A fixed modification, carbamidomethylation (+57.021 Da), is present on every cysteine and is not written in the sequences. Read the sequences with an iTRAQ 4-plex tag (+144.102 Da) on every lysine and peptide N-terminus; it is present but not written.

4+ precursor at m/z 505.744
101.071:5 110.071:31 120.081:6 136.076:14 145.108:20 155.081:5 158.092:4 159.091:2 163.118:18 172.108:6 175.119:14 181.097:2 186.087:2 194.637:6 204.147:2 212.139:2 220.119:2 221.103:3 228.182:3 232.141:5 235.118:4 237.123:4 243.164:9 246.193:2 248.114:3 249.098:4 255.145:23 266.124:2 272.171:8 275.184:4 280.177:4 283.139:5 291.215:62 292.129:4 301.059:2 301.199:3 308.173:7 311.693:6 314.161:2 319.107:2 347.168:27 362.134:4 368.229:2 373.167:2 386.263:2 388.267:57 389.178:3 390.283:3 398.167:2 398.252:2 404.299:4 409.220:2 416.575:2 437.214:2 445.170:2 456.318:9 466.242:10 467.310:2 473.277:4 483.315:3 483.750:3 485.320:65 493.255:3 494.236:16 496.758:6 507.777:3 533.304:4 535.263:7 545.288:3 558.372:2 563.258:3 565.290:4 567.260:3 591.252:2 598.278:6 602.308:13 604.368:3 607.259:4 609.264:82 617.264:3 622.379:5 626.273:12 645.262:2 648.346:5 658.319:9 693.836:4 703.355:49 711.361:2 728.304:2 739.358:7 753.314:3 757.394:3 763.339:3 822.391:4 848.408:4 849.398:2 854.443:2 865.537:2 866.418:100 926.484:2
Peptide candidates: {"SDFDPGQDTYQHPPK": 0.99}
Chemical formula: C84[13C]6H130N22[15N]2O29 | Bonds covered: 11 of 14 | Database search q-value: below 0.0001 | Order not fixed by the main ion series: P5-G6, T9-Q11
Assigned peaks: 101.071 = imm. Q; 110.071 = imm. H; 120.081 = imm. F; 136.076 = imm. Y; 145.108 = cleaved tag; 155.081 = internal PG; 158.092 = internal GQ-CO; 186.087 = internal GQ; 194.637 = y2++; 204.147 = a1+; 232.141 = b1+; 235.118 = internal HP; 243.164 = y3++; 266.124 = internal QH; 283.139 = internal PGQ; 291.215 = y1+; 292.129 = internal YQ; 311.693 = y4++; 347.168 = b2+; 388.267 = y2+; 398.167 = internal DPGQ; 466.242 = a3+; 467.310 = y3-H2O+; 485.320 = y3+; 494.236 = b3+; 507.777 = y7++; 565.290 = y8++; 591.252 = b4-H2O+; 604.368 = y4-H2O+; 609.264 = b4+; 622.379 = y4+; 763.339 = b6+

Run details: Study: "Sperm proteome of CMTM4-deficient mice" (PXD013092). In terms of species, the sample is from Mus musculus. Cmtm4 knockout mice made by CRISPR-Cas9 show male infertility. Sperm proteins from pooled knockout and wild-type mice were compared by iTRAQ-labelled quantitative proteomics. Recorded for this sample: material: sperm; itraq mix: Cmtm4 knockout and wild type. The peptides result from digestion with trypsin. Acquired on Q Exactive.